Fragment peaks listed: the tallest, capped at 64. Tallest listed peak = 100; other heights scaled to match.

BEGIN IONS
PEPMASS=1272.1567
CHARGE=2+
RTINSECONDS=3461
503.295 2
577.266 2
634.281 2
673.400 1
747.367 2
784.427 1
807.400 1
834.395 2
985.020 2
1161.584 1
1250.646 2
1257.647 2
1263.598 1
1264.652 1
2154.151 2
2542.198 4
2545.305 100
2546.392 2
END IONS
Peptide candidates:
1) IYDANGLSLLTSFATSTDVAEAKR (strong)
Mods: none | Mass error: +2.9 ppm | Bonds covered: 6 of 23 | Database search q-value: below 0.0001
Annotation:
mz,ion
503.295,y4
577.266,b5
747.367,b7
834.395,b8
634.281,b6
673.400,y6

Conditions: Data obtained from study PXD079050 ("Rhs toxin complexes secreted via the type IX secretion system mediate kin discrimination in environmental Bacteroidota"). Sample: Chryseobacterium nematophagum. Cleavage enzyme: trypsin. Note that the instrument was timsTOF HT.